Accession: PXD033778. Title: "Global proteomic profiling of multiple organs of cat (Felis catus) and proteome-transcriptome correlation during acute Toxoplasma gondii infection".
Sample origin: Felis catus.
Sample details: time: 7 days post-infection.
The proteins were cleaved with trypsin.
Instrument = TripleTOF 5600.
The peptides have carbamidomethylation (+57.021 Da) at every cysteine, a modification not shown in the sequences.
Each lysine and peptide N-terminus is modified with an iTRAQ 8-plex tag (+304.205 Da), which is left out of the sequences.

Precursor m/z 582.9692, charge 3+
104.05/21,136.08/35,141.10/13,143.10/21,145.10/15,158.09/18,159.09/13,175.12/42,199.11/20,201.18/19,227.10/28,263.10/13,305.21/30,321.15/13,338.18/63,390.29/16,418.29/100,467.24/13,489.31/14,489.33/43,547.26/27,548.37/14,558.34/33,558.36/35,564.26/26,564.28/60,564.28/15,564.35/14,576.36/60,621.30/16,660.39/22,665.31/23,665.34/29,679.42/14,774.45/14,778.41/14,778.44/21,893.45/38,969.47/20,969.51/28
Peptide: IASMFDLTPEYR [99%]
Mass error: -6.1 ppm; Species: Felis catus; Measured neutral mass: 1745.886 Da
Fragment assignments: {"418.29": "b1", "338.18": "y2", "564.28": "y4", "576.36": "b3", "489.33": "b2", "175.12": "y1", "893.45": "y7", "136.08": "immonium Y", "558.36": "b3-H2O", "665.34": "y5", "969.51": "b6", "227.10": "int. PE", "547.26": "y4-NH3", "665.31": "y11++", "104.05": "immonium M", "199.11": "int. TP", "158.09": "y1-NH3", "778.41": "y6", "548.37": "a3"}